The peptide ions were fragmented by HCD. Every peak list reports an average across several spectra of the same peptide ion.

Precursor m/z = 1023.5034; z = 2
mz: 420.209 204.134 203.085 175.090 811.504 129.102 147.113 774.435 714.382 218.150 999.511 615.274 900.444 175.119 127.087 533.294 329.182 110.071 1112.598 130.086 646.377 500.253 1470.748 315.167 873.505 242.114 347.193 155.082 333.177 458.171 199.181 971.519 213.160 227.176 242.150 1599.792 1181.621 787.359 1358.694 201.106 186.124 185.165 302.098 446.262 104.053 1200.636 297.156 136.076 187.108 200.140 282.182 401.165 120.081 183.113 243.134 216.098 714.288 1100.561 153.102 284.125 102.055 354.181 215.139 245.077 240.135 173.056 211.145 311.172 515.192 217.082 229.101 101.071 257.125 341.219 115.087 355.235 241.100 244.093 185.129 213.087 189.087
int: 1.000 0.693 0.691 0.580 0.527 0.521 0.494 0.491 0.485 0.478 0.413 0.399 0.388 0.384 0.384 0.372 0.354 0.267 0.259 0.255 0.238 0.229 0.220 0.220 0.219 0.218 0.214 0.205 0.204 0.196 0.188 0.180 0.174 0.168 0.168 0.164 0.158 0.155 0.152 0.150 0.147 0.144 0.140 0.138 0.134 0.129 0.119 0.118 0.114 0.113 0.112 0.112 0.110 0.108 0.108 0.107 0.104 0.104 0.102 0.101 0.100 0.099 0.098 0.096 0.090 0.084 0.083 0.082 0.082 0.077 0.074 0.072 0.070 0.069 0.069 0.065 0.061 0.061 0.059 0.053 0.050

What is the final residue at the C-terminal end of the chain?
Residue: lysine (K).

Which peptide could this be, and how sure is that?
AMLSGPMGGDQQVGALISEGK
Conf.: 0.99

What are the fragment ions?
101.071: imm(Q)
102.055: imm(E)
104.053: imm(M)
129.102: y1-H2O
130.086: y1-NH3
147.113: y1
175.090: a2
186.124: y2-H2O
187.108: y2-NH3
203.085: b2
204.134: y2
242.114: internal SGP
242.150: internal GAL
315.167: y3-H2O
333.177: y3
341.219: internal VGAL
355.235: internal GALI
420.209: y4
458.171: internal PMGGD
533.294: y5
646.377: y6
774.435: y8
873.505: y9
1112.598: y11-NH3
1358.694: y14

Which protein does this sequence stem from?
Methylglyoxal synthase (mgsA, P0A731), residues 62 to 82.

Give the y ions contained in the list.
y1, y2, y3, y4, y5, y6, y8, y9 and y14.